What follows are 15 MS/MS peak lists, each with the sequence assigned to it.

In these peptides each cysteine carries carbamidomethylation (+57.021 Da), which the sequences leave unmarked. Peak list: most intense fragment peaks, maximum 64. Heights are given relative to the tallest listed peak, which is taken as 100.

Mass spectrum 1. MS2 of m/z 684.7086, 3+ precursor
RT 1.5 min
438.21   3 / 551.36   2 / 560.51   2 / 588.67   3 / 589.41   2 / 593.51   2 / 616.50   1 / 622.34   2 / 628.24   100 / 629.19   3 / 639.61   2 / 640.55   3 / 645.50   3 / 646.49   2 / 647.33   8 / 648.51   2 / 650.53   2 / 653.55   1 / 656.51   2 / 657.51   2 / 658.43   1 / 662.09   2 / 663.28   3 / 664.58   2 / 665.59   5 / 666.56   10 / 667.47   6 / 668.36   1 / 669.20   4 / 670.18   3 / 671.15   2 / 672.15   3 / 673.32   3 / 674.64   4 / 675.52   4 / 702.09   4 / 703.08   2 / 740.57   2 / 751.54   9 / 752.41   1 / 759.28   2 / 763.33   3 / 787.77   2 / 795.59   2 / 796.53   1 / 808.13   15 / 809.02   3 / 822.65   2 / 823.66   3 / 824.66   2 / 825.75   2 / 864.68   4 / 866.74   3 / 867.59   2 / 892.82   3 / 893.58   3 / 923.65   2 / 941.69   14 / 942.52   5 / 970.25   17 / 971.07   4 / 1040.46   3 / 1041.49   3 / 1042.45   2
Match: IGPGLLVLLGVEKEDDEQK (0.99)
Monoisotopic mass: 2051.1150 Da; Bond coverage: 6 of 18; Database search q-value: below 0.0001
Fragment matches: {"y17^3+": 628.24, "y18^2+": 970.25, "y14^2+": 808.13, "y17^2+": 941.69, "y13^2+": 751.54, "y18^3+": 647.33, "y15^2+": 864.68, "y6": 763.33, "b5": 438.21, "b6": 551.36}

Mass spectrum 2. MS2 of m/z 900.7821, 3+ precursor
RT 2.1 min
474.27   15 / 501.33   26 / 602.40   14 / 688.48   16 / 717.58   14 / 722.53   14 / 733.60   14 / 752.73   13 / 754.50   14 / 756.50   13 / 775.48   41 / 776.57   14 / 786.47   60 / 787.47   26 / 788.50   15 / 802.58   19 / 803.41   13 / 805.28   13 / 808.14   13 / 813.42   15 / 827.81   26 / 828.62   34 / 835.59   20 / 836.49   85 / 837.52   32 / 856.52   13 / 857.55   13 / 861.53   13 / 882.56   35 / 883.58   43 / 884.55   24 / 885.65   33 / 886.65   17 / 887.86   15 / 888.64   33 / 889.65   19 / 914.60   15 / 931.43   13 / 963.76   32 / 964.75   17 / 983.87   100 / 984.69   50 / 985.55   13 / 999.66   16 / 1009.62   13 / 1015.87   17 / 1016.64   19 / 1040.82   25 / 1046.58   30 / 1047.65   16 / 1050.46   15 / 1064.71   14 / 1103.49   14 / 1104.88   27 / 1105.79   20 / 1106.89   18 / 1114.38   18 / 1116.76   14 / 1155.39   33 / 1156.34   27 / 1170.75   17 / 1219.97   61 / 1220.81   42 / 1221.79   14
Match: GNLGFLTDLDPDNALQQLSDVLEGR (0.90)
Monoisotopic mass: 2699.3402 Da; Bond coverage: 10 of 24; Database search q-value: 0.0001
Fragment matches: {"y7": 775.48, "y16^2+": 885.65, "y8": 888.64, "b18^2+": 963.76, "b10": 1046.58, "y9": 1016.64, "y8 M+1": 889.65, "b21^2+": 1114.38, "b22^2+": 1170.75, "b10 M+1": 1047.65, "y6": 688.48, "y18^2+ or y9-NH3": 999.66, "y4": 474.27, "y19^2+": 1050.46, "b20^2+": 1064.71, "y7 M+1": 776.57, "b6": 602.40, "b9": 931.43}

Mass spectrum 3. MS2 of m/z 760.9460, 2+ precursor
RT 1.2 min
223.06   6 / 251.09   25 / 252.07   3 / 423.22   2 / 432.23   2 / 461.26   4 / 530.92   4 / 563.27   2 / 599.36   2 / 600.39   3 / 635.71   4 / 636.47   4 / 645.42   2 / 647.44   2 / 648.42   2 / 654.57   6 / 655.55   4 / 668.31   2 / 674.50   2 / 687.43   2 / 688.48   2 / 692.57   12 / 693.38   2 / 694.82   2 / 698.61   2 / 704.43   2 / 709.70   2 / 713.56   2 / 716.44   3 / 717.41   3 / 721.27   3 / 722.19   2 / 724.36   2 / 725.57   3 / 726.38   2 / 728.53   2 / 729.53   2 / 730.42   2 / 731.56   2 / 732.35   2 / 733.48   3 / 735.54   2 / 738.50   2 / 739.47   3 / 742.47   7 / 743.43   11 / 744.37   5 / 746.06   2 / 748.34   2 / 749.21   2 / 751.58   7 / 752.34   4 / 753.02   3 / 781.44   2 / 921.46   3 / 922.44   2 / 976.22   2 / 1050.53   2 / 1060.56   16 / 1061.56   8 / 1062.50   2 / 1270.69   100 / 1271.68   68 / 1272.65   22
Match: HLPLPSYLVVQVR (0.99)
Monoisotopic mass: 1519.8875 Da; Bond coverage: 4 of 12; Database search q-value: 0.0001
Fragment matches: {"y11": 1270.69, "y11 M+1": 1271.68, "b2": 251.09, "y9": 1060.56, "y12^2+": 692.57, "y9 M+1": 1061.56, "a2": 223.06, "b4": 461.26, "y9^2+": 530.92, "b8": 921.46, "y5": 600.39, "b8 M+1": 922.44}

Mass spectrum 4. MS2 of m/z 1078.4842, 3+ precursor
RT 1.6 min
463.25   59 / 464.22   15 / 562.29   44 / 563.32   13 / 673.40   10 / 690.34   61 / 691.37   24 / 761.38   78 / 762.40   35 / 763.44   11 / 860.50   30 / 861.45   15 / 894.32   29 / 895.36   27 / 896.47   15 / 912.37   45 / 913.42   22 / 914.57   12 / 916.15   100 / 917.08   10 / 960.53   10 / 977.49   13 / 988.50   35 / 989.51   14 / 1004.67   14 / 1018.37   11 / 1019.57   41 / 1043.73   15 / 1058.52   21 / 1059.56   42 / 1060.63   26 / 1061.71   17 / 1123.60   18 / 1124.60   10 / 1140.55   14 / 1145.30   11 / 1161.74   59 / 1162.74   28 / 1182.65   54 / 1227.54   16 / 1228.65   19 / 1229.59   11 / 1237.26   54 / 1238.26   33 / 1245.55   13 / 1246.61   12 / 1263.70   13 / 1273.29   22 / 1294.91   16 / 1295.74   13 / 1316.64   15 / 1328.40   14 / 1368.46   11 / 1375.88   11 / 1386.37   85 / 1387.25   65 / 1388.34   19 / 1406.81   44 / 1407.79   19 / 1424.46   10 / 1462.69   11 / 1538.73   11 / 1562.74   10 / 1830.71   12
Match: EFTQENYPFATEVM(ox)DVADAAQVAQVCQR (0.90)
Monoisotopic mass: 3232.4441 Da; Bond coverage: 11 of 27; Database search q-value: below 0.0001
Fragment matches: {"b25^2+": 1386.37, "y6": 761.38, "y5": 690.34, "y3": 463.25, "y21^2+": 1161.74, "b22^2+": 1237.26, "b7": 912.37, "y4": 562.29, "y9": 1059.56, "y8": 988.50, "y6 M+1": 762.40, "y7": 860.50, "b7-H2O": 894.32, "y9 M+1": 1060.63, "y5 M+1": 691.37, "b7 M+1": 913.42, "b20^2+": 1123.60, "b10": 1227.54, "y7 M+1": 861.45, "y3 M+1": 464.22, "y12": 1316.64, "y8 M+1": 989.51, "y11": 1245.55, "y4 M+1": 563.32, "b23-H2O^2+": 1263.70, "y11 M+1": 1246.61, "b13-H2O": 1538.73, "y5-NH3": 673.40}

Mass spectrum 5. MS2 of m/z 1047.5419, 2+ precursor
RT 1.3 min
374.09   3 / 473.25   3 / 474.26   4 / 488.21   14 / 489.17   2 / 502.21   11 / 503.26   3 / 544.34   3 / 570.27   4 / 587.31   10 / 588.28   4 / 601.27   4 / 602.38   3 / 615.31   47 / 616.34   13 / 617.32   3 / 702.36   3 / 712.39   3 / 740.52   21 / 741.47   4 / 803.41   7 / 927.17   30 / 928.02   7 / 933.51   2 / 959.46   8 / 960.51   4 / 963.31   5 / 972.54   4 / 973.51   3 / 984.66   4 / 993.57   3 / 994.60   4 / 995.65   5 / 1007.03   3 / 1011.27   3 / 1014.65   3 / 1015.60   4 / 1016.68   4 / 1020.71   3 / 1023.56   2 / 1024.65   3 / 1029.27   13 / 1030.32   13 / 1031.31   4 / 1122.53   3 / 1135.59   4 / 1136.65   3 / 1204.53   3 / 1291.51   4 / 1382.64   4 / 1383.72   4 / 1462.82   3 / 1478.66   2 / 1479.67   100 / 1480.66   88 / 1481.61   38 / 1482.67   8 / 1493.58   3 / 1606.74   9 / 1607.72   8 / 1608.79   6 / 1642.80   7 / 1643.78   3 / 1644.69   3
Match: IGAPLYPPYYGVTTLPDTR (0.99)
Monoisotopic mass: 2093.0833 Da; Bond coverage: 10 of 18; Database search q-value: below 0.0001
Fragment matches: {"y13": 1479.67, "y13 M+1": 1480.66, "b6": 615.31, "y16^2+": 927.17, "y13^2+": 740.52, "y4": 488.21, "b6 M+1": 616.34, "a6": 587.31, "b15": 1606.74, "b15 M+1": 1607.72, "y9": 959.46, "y14": 1642.80, "y7": 803.41, "y9 M+1": 960.51, "b10": 1135.59, "y12 M+1": 1383.72, "y12": 1382.64, "b9": 972.54, "y5": 601.27, "b12": 1291.51, "y14 M+1": 1643.78, "y10": 1122.53, "b10 M+1": 1136.65, "b9 M+1": 973.51, "y6": 702.36, "y3-NH3": 374.09, "b7": 712.39, "y4 M+1": 489.17}

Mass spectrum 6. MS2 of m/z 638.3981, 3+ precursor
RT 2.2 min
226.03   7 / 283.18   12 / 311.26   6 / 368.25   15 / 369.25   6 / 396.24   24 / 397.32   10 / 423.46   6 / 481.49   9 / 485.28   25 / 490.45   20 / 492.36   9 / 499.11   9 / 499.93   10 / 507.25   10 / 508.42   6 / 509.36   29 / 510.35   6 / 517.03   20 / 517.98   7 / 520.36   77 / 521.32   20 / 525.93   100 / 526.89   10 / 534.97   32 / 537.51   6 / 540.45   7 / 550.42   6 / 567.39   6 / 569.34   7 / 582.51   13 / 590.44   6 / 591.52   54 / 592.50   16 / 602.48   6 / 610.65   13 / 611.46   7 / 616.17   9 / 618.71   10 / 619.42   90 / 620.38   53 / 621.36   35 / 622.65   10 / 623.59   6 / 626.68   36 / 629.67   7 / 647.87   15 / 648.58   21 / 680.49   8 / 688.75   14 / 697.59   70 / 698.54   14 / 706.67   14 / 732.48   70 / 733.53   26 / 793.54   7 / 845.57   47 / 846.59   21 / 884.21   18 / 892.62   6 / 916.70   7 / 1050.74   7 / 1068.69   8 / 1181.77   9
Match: QLLFPLLATALIVPYLK (0.99)
Monoisotopic mass: 1912.1801 Da; Bond coverage: 7 of 16; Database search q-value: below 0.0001
Fragment matches: {"b10-H2O^2+": 525.93, "y5": 619.42, "y4": 520.36, "b13^2+": 697.59, "y6": 732.48, "b11^2+": 591.52, "y7": 845.57, "b10^2+": 534.97, "y9^2+": 509.36, "y6 M+1": 733.53, "b4-NH3": 485.28, "y7 M+1": 846.59, "y4 M+1": 521.32, "b9-H2O^2+": 490.45, "b16^2+ or y16-H2O^2+": 884.21, "b12^2+": 647.87, "b13-H2O^2+": 688.75, "y13^2+": 706.67, "b11-H2O^2+ or b5-NH3": 582.51, "b11": 1181.77, "b10": 1068.69, "b10-H2O": 1050.74, "y8": 916.70, "y5-NH3": 602.48}

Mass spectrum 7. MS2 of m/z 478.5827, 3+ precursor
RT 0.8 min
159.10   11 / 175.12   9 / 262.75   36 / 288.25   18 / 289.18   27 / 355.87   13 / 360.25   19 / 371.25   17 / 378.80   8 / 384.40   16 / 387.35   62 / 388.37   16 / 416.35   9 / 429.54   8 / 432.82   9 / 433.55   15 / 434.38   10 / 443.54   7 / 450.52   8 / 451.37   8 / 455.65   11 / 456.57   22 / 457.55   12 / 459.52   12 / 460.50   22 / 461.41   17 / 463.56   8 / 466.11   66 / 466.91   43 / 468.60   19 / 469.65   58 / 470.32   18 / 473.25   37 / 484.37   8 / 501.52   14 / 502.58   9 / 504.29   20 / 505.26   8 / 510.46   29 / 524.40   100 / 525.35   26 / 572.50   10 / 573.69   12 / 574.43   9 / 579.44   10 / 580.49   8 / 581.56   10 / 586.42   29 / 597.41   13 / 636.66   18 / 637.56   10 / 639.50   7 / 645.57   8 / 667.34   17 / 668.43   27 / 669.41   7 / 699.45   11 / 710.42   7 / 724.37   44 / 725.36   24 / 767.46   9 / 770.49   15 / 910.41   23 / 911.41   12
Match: RFEAYGWHVIR (0.99)
Monoisotopic mass: 1432.7364 Da; Bond coverage: 9 of 10; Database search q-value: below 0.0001
Fragment matches: {"y4": 524.40, "y7^2+": 466.11, "y3": 387.35, "b6": 724.37, "y4^2+": 262.75, "y4 M+1": 525.35, "b6 M+1": 725.36, "b7": 910.41, "b4": 504.29, "y2": 288.25, "b5": 667.34, "y3 M+1": 388.37, "y6^2+": 384.40, "y8^2+": 501.52, "y5^2+": 355.87, "b7 M+1": 911.41, "b7^2+": 455.65, "imm W": 159.10, "y6": 767.46, "y1": 175.12, "b4 M+1": 505.26, "y10^2+": 639.50, "y5": 710.42}

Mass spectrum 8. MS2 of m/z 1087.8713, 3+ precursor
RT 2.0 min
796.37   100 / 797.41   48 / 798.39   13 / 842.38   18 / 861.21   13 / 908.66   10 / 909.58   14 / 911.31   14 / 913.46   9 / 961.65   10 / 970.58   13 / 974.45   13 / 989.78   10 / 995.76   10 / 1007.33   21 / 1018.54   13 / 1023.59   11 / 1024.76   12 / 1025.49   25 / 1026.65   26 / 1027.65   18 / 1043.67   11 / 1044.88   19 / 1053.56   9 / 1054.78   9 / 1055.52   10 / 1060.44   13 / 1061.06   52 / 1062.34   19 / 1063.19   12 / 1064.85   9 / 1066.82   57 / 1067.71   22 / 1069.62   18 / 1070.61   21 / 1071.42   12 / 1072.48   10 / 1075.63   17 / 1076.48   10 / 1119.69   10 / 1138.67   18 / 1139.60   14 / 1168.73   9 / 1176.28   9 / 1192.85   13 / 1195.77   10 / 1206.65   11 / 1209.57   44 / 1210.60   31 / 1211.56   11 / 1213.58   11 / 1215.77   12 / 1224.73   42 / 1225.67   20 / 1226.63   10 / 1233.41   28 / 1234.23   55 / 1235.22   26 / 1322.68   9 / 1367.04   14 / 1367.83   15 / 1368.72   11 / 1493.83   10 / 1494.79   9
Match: ELGTKDDLLEVAM(ox)ELEHIALNDPYFIEK (0.90)
Monoisotopic mass: 3260.6163 Da; Bond coverage: 9 of 27; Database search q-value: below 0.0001
Fragment matches: {"y6": 796.37, "y6 M+1": 797.41, "y10": 1209.57, "b22-H2O^2+": 1224.73, "y10 M+1": 1210.60, "y8": 1025.49, "y23^2+": 1367.04, "b17^2+": 970.58, "b11": 1213.58, "b26^2+": 1493.83, "y20^2+": 1195.77, "y11": 1322.68, "b21^2+": 1176.28}

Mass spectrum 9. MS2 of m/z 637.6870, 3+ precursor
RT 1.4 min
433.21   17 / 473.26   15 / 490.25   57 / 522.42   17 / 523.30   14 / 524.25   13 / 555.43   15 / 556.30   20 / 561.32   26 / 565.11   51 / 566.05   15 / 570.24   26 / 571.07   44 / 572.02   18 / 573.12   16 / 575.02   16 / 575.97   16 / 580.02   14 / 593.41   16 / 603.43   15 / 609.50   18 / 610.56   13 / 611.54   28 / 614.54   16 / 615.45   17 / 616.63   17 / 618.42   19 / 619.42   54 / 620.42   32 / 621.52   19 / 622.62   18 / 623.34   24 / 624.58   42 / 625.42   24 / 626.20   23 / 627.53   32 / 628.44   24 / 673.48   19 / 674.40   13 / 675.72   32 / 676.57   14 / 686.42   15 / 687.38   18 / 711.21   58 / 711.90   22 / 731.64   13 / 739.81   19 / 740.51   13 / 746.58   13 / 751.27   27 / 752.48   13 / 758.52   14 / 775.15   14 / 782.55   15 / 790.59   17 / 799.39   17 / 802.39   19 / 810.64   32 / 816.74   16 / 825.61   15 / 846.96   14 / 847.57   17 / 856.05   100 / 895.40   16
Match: VTPADQIGIITGALAGTANK (0.90)
Monoisotopic mass: 1910.0473 Da; Bond coverage: 9 of 19; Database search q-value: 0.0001
Fragment matches: {"y18^2+": 856.05, "b15^2+": 711.21, "y5": 490.25, "b13^2+": 619.42, "y12^2+": 565.11, "b14^2+": 675.72, "y6": 561.32, "y9": 802.39, "b17^2+": 790.59, "y4": 433.21, "b9": 895.40, "b11^2+": 555.43, "b8": 782.55}

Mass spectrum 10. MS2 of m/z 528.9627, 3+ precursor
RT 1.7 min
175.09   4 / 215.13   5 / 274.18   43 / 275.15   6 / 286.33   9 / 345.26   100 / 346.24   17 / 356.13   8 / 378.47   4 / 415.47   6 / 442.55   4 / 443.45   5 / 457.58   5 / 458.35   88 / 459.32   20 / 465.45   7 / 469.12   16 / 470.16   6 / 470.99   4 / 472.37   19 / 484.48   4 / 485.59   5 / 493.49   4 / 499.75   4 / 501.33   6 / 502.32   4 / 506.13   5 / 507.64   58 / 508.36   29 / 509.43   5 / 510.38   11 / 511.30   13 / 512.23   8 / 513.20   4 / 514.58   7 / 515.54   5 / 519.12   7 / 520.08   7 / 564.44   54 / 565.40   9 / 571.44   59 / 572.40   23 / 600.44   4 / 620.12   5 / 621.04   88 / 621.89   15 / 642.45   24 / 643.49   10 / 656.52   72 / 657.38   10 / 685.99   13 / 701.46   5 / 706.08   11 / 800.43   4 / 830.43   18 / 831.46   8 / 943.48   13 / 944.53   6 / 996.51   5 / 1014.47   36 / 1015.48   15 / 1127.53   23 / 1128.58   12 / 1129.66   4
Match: TLDELEELAILAVR (0.99)
Monoisotopic mass: 1583.8770 Da; Bond coverage: 9 of 13; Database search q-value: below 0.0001
Fragment matches: {"y3": 345.26, "b11^2+": 621.04, "y4": 458.35, "b12^2+": 656.52, "y5": 571.44, "y9^2+ or b9^2+": 507.64, "y2": 274.18, "b9": 1014.47, "y6": 642.45, "b10": 1127.53, "b8^2+": 472.37, "b7": 830.43, "b9 M+1": 1015.48, "b8": 943.48, "y12^2+": 685.99, "b10 M+1": 1128.58, "b13^2+": 706.08, "y6 M+1": 643.49, "y5^2+": 286.33, "b7 M+1": 831.46, "b8 M+1": 944.53, "b2": 215.13, "b6": 701.46, "y1": 175.09, "y7^2+": 378.47}

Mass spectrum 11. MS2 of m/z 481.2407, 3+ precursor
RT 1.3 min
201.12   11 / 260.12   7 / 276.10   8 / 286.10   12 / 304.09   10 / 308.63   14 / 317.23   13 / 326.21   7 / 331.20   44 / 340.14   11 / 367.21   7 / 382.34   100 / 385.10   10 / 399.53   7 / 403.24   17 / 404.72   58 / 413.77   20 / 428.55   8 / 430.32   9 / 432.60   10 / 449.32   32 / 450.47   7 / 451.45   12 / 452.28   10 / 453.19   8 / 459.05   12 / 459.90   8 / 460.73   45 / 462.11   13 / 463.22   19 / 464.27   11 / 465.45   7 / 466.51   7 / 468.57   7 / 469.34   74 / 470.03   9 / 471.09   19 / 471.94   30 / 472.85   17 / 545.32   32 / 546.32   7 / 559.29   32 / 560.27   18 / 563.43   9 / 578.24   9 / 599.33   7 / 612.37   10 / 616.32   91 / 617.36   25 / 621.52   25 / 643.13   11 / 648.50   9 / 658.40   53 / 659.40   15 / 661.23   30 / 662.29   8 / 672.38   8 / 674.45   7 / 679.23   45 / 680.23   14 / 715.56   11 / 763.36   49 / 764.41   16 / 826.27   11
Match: AEFETTFADLGLK (0.99)
Monoisotopic mass: 1440.7137 Da; Bond coverage: 9 of 12; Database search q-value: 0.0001
Fragment matches: {"y7^2+": 382.34, "y6": 616.32, "b7-H2O^2+": 404.72, "y7": 763.36, "b6": 679.23, "b6-H2O^2+": 331.20, "y5": 545.32, "b8^2+": 449.32, "y6 M+1": 617.36, "y11^2+": 621.52, "b7^2+": 413.77, "y7 M+1": 764.41, "b6 M+1": 680.23, "y6^2+": 308.63, "y3": 317.23, "b4-H2O": 459.05, "b6^2+": 340.14, "b7": 826.27, "b2": 201.12, "y8^2+": 432.60, "y4": 430.32, "b5": 578.24, "b10^2+": 563.43, "b12^2+": 648.50, "y2": 260.12, "y5 M+1": 546.32, "y6-NH3": 599.33}

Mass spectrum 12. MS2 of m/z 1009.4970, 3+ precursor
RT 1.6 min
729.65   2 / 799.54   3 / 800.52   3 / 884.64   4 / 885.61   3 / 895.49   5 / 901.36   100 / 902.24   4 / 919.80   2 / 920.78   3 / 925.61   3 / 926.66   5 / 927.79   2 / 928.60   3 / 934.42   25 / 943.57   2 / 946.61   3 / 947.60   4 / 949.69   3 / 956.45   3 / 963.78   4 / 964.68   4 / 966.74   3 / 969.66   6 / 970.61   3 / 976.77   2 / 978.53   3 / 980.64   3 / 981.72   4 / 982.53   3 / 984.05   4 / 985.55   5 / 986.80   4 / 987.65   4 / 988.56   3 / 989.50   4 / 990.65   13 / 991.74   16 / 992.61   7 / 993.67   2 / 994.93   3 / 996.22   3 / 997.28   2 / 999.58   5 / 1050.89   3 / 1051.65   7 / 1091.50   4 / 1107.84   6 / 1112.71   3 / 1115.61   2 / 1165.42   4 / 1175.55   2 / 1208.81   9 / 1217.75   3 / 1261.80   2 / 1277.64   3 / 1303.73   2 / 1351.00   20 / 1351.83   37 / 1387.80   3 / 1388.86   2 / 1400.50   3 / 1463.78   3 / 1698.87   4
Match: IIVPGMSDIYPAEDLWLANNNMGSHLR (0.90)
Monoisotopic mass: 3025.4790 Da; Bond coverage: 4 of 26; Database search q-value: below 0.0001
Fragment matches: {"y24^3+ or b16^2+": 901.36, "y25^3+": 934.42, "y24^2+": 1351.00, "y21^2+": 1208.81, "y17^2+": 969.66}

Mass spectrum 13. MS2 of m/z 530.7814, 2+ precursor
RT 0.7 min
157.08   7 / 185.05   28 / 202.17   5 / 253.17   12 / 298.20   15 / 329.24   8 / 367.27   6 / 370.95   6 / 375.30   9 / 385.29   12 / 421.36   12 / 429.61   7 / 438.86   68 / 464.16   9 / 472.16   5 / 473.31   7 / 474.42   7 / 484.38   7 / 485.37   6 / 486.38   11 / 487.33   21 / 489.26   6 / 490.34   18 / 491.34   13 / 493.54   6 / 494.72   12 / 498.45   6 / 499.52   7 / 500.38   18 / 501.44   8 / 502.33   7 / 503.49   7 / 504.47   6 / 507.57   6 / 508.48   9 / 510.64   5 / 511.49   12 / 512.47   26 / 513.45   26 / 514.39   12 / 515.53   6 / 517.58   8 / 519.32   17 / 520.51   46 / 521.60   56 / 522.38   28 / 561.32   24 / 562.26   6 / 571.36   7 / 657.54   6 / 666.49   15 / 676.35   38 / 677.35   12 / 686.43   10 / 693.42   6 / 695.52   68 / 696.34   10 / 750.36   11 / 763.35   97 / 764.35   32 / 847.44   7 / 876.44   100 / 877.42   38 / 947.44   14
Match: IALSDADTVR (0.99)
Monoisotopic mass: 1059.5560 Da; Bond coverage: 7 of 9; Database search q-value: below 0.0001
Fragment matches: {"y8": 876.44, "y7": 763.35, "y8^2+": 438.86, "prec-H2O^2+": 521.60, "y8 M+1": 877.42, "y6": 676.35, "y7 M+1": 764.35, "b2": 185.05, "y5": 561.32, "y4": 490.34, "b5": 500.38, "b3": 298.20, "y9": 947.44, "y6 M+1": 677.35, "b4": 385.29, "b7": 686.43, "y3": 375.30, "b5 M+1": 501.44, "y9^2+": 474.42, "b6": 571.36, "y4-NH3": 473.31, "b4-H2O": 367.27, "y5 M+1": 562.26}

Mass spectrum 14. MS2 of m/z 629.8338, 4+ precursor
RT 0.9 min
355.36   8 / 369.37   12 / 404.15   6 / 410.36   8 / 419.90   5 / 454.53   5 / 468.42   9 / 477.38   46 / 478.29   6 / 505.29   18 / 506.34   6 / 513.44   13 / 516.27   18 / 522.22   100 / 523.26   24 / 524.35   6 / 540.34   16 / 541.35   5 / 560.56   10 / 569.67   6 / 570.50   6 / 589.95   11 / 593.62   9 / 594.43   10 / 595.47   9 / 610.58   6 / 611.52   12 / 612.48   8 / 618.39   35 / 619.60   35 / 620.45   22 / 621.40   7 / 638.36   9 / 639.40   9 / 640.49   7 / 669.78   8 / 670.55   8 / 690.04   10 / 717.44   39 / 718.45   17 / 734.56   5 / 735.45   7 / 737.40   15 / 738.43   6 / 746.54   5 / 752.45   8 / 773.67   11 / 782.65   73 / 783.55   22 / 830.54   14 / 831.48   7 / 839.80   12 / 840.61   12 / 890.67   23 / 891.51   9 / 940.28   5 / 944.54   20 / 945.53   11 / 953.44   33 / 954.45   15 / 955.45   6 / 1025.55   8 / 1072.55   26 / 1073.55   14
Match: KHESGVVTDPQTVLPTTTLHEVK (0.90)
Monoisotopic mass: 2515.3282 Da; Bond coverage: 7 of 22; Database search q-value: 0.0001
Fragment matches: {"y14^3+ or b5-NH3": 522.22, "y14^2+": 782.65, "b9^2+": 477.38, "b9": 953.44, "y16^2+": 890.67, "b7": 737.40, "b9 M+1": 954.45, "y9^2+": 513.44, "b7^2+": 369.37, "b11^2+": 589.95, "y15^3+": 560.56, "b13^2+": 690.04, "b6": 638.36, "y9": 1025.55, "y12^2+": 669.78, "b7 M+1": 738.43, "b8^2+": 419.90, "b14^2+": 746.54, "y17^2+": 940.28}

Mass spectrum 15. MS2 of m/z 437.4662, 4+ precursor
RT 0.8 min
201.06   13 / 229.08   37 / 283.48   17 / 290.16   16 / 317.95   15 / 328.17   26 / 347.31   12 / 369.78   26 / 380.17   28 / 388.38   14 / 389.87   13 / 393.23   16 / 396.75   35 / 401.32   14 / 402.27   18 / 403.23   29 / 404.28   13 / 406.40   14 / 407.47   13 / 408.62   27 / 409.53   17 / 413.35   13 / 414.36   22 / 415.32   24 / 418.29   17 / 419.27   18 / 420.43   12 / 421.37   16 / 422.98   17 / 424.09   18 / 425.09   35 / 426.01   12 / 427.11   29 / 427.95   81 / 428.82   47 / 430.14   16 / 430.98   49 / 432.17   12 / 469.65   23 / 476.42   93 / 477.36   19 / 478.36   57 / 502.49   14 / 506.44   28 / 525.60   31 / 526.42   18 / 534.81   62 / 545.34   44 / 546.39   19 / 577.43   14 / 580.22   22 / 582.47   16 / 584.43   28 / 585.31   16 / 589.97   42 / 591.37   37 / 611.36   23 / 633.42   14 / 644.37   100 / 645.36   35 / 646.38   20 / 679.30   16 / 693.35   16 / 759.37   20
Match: DDHLVVLHDHYLDR (0.99)
Monoisotopic mass: 1745.8485 Da; Bond coverage: 6 of 13; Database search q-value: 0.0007
Fragment matches: {"y8^2+": 534.81, "y7^2+": 478.36, "b10^2+": 591.37, "b7^2+": 396.75, "y3": 403.23, "y9^2+": 584.43, "b5": 580.22, "y2": 290.16, "b6": 679.30}

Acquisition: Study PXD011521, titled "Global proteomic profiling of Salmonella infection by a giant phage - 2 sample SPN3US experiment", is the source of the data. Enzymatic digestion was performed using trypsin. Measured on LTQ Orbitrap Velos. Fragment m/z values are accurate only to about 0.5.